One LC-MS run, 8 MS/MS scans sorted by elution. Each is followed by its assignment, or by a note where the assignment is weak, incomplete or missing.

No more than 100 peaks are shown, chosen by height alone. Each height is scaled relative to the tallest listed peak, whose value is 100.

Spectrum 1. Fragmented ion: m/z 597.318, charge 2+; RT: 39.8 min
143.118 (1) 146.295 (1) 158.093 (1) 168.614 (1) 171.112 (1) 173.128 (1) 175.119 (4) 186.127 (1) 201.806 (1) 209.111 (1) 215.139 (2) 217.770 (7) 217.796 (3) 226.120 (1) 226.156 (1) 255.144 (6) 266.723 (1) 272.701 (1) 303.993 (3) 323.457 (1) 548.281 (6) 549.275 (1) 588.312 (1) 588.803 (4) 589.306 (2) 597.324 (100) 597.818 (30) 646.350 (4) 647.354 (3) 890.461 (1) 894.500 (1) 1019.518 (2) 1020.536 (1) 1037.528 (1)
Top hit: RYLDGLTAER
Match confidence: moderate, 75%
Other candidates: something unlisted (very weak, 25%)
Peak identities: y1+ (175.12) | y6+ (646.35) | y9+ (1037.53) | b4+ (548.28) | b8+ (890.46) | b9+ (1019.52) | y1-NH3+ (158.09) | precursor-H2O++ (588.31) | precursor-NH3++ (588.80) | int. GL-CO (143.12) | int. GL (171.11) | int. LT (215.14) | precursor-NH3++ isotope (589.31) | y6+ isotope (647.35)

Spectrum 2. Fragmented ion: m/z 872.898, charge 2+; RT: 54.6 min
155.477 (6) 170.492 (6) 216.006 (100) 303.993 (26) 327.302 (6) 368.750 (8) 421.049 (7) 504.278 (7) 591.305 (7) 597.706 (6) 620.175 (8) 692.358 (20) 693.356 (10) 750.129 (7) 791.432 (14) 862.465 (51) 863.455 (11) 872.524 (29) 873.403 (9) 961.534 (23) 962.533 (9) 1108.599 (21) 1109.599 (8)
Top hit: MDENM(ox)FVAVTSTNAAK
Match confidence: weak, 50%
Other candidates: M(ox)DENMFVAVTSTNAAK (weak, 40%)
Peak identities, taking the likeliest candidate: y5+ (504.28) | y6+ (591.31) | y7+ (692.36) | y8+ (791.43) | y9+ (862.47) | y10+ (961.53) | y11+ (1108.60) | b5-NH3+ (620.18) | y7+ isotope (693.36) | y10+ isotope (962.53) | y11+ isotope (1109.60)

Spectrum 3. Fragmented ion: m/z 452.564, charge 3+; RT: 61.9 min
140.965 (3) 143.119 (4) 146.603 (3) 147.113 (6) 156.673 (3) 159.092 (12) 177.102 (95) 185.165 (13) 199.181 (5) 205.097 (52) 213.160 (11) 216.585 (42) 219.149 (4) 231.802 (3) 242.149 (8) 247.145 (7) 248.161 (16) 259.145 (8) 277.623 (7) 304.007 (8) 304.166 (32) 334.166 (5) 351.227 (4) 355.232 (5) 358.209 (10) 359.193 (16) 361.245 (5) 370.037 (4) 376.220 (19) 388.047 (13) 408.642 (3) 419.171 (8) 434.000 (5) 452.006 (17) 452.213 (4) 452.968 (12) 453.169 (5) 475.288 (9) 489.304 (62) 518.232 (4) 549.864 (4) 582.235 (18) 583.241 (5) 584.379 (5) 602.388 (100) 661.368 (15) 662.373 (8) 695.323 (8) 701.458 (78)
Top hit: M(ox)RDYIWNTLK
Match confidence: strong, 90%
Other candidates: none in contention
Peak identities: y1+ (147.11) | y3+ (361.25) | y4+ (475.29) | y5+ (661.37) | b3+ (419.17) | b4+ (582.24) | b5+ (695.32) | immonium W (159.09) | b4+ isotope (583.24) | y5+ isotope (662.37)
Probable second peptide in the scan: GFVLIQTK (2+, m/z 453.28): b2+ (205.10) | y2+ (248.16) | b3+ (304.17) | y3+ (376.22) | y4+ (489.30) | y5+ (602.39) | y6+ (701.46)

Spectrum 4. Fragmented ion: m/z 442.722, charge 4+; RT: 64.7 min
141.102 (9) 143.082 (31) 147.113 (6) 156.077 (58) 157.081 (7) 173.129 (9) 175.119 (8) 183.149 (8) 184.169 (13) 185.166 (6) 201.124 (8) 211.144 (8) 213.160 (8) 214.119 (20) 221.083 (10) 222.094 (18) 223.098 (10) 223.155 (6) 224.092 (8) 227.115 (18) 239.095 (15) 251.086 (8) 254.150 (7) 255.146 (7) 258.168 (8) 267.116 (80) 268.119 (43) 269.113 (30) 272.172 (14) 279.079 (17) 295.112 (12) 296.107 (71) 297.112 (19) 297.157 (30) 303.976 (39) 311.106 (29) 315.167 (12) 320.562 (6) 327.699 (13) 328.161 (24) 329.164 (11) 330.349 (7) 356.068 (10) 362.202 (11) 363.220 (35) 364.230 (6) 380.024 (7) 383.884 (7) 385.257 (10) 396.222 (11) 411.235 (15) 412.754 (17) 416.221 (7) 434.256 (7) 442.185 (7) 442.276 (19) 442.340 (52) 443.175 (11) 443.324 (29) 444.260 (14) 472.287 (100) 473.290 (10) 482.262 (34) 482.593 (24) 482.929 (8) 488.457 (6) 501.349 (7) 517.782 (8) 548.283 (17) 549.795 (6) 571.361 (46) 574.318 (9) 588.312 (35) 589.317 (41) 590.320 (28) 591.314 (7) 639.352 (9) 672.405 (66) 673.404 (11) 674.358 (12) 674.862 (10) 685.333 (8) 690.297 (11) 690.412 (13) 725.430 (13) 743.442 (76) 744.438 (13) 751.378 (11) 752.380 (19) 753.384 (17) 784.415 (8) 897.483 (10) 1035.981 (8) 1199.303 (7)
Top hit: C(cam)YPAELHLVHWNTK
Match confidence: strong, 90%
Other candidates: none in contention
Peak identities: y1+ (147.11) | y3+ (362.20) | y4+ (548.28) | y5+ (685.33) | y6+ (784.42) | y7+ (897.48) | y8++ (517.78) | y9++ (574.32) | y11++ (674.36) | y12+++ (482.26) | a2+ (296.11) | a2+ isotope (297.11) | y12+++ isotope (482.59) | y12+++ 2nd isotope (482.93) | y11++ isotope (674.86)

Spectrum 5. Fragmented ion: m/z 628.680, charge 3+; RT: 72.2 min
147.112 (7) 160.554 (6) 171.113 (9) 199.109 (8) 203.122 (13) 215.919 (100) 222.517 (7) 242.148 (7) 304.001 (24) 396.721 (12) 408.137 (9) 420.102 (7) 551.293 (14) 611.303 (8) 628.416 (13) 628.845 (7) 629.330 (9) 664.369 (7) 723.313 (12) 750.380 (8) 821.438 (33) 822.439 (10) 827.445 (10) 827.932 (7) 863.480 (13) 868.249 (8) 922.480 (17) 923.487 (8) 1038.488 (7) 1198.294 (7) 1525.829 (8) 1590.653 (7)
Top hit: LHQTALQAVTPITSFEK
Match confidence: very strong, 99%
Other candidates: none in contention
Peak identities: y1+ (147.11) | y5+ (611.30) | y7+ (821.44) | y8+ (922.48) | b5+ (551.29) | b6+ (664.37) | b7++ (396.72) | b8+ (863.48) | y7+ isotope (822.44) | y8+ isotope (923.49)

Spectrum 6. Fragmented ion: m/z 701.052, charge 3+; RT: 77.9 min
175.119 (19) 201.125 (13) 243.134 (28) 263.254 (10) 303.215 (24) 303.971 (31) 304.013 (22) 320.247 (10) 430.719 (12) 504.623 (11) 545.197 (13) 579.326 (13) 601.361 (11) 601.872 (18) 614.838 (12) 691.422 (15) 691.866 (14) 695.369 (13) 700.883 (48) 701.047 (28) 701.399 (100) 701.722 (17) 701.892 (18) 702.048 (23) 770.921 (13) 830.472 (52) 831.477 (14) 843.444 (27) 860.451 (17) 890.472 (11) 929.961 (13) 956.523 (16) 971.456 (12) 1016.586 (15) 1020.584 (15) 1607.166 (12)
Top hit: RPFTGNLGLESVGIELDKR
Match confidence: strong, 90%
Other candidates: none in contention
Peak identities: y1+ (175.12) | y2+ (303.22) | y7+ (830.47) | y9+ (1016.59) | b8+ (843.44) | b9+ (956.52) | precursor-NH3+++ (695.37) | precursor+++ (701.05) | y7+ isotope (831.48)

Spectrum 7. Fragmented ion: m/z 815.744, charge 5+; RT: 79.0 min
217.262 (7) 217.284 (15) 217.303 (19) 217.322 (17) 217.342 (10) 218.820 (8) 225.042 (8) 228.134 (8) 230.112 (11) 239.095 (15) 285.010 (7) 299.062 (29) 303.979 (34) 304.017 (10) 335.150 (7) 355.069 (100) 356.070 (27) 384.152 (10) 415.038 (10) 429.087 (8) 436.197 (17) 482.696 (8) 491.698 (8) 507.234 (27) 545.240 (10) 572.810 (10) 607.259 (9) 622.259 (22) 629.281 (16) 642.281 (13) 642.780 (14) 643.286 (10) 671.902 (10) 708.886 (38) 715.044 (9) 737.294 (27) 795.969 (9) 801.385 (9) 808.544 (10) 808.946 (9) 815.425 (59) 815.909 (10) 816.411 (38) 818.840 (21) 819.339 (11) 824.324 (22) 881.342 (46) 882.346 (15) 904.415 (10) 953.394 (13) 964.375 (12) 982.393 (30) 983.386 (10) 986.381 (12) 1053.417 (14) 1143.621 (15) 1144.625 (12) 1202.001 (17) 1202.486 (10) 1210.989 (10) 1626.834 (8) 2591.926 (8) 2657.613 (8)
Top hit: DSMC(cam)RQTFTGHESDINAAC(cam)FFPSGSAFATGSDDATC(cam)R
Match confidence: strong, 90%
Other candidates: none in contention
Peak identities: y2+ (335.15) | y3+ (436.20) | y4+ (507.23) | y5+ (622.26) | y6+ (737.29) | y7+ (824.32) | y8+ (881.34) | y9+ (982.39) | y9++ (491.70) | y10+ (1053.42) | y9-H2O+ (964.38) | y9-H2O++ (482.70) | int. ATG (230.11) | y8+ isotope (882.35)

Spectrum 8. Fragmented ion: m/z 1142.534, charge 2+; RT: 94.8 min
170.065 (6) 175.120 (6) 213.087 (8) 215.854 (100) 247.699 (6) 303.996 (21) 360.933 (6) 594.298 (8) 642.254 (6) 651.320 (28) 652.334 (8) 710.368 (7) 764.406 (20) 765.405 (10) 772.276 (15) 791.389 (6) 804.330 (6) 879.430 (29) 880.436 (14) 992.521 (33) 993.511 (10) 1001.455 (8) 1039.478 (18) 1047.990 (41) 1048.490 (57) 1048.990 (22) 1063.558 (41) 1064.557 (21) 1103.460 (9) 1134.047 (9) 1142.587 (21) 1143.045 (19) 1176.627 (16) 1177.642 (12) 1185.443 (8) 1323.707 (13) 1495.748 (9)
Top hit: STPDGSENGDFLALDLGGTNFR isolated at M+1
Match confidence: strong, 90%
Other candidates: none in contention
Peak identities: y1+ (175.12) | y5+ (594.30) | y6+ (651.32) | y7+ (764.41) | y8+ (879.43) | y9+ (992.52) | y10+ (1063.56) | y11+ (1176.63) | y12+ (1323.71) | y14+ (1495.75) | y20++ (1047.99) | y20-NH3++ (1039.48) | int. PD (213.09) | y7+ isotope (765.41) | y8+ isotope (880.44) | y20++ isotope (1048.49) | y20++ 2nd isotope (1048.99) | y10+ isotope (1064.56)

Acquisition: Sample species: Danio rerio. Sample conditions: material: photoreceptor outer segments (retina); genotype: bbs1 knockout; time: adult, 5 months; extract: sucrose gradient enriched outer segments. The digestion used trypsin. These are HCD spectra acquired on Q Exactive HF.